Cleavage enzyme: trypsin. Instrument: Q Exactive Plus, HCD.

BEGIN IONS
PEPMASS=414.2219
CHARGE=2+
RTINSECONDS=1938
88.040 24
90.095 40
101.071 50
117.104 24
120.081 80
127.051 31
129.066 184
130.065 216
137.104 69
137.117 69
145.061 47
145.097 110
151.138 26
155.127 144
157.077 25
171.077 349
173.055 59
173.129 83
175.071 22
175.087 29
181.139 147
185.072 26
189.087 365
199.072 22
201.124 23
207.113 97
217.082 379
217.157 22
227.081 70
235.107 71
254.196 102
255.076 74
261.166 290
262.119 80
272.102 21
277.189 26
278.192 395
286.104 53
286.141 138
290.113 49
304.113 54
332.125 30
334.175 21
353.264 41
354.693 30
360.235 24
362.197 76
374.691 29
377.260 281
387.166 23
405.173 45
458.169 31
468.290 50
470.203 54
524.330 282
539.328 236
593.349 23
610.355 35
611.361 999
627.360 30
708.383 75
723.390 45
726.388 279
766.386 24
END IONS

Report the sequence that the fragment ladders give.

With a charge of 2+, the precursor at m/z 414.2219 amounts to 826.429 Da as a neutral molecule.

y ladder, starting at 19.018 for water plus a proton, read from the C-terminus:
y1 181.139: +162.121 = R(+6.02)
y2 278.192: +97.053 = P
y3 377.260: +99.068 = V
y4 524.330: +147.070 = F
y5 611.361: +87.031 = S
y6 726.388: +115.027 = D
The last y ion falls 101.05 short of MH+, which corresponds to T

b ladder, starting at 1.007 for a proton, read from the N-terminus:
b2 217.082: +216.075 = a gap that may be C + L/I, or D + T, or E + S (this step gives no order)
b3 304.113: +87.031 = S

Result: TDSFVPR(+6.02), 826.428 Da (calculated).

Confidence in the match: high, 99%
Assigned peaks:
imm(D)	88.04
imm(F)	120.08
y1	181.14
a2	189.09
b2-H2O	199.07
internal SF-CO	207.11
b2	217.08
internal SF	235.11
y2-NH3	261.17
y2	278.19
b3-H2O	286.10
b3	304.11
internal SFV	334.18
y6-H2O++	354.69
y3-NH3	360.24
y3	377.26
y4	524.33
y5-H2O	593.35
y5	611.36
y6-H2O	708.38
y6	726.39